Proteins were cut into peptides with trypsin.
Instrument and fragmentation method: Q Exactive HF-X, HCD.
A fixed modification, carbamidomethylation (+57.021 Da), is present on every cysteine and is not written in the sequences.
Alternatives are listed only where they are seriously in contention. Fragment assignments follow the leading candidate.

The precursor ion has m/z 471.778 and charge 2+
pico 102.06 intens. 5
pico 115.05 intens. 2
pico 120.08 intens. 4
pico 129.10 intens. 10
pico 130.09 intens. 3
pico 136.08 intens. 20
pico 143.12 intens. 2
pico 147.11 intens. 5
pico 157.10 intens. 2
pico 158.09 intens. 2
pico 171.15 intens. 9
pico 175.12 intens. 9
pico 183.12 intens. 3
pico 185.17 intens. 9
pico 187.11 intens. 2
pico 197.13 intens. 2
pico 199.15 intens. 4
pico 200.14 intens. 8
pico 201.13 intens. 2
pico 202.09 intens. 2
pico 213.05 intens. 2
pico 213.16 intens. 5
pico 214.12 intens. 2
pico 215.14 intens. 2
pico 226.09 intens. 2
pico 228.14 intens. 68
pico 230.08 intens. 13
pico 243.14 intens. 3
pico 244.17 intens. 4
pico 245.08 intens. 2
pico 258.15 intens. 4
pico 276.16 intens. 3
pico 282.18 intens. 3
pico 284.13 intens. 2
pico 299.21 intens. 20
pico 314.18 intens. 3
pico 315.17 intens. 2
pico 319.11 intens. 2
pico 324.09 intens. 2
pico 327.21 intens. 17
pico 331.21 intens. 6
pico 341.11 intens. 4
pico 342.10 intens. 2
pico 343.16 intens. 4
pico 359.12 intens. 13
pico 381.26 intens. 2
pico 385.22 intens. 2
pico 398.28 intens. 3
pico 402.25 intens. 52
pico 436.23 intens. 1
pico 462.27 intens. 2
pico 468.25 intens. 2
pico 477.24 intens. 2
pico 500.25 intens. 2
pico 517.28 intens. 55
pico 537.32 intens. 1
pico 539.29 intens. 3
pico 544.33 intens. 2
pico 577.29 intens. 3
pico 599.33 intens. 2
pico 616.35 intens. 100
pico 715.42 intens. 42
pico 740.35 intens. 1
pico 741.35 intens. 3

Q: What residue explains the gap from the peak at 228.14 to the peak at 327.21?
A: That is a gap of 99.07, so it matches valine (V) (residue mass 99.07).

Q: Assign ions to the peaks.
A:
ion	m/z
y6	616.35
b3	228.14
y5	517.28
y4	402.25
y7	715.42
a4	299.21
b4	327.21
internal GV-CO	129.10
y1	175.12
internal LV-CO	185.17
internal VV-CO	171.15
a3	200.14
y3	331.21
internal LV	213.16
internal VV	199.15
internal VDAG	343.16
y4-NH3	385.22
internal GV	157.10
y5-NH3	500.25
y1-NH3	158.09
y6-NH3	599.33
b2	115.05

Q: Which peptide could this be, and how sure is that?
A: GGLVVDAGVR
ID confidence: almost certain, 99%

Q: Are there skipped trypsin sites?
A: None were missed.

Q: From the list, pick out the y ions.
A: y1, y3, y4, y5, y6 and y7.

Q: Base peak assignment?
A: The annotation at m/z 616.35 is y6, which stands for the last 6 residues (VDAGVR), charge 1+.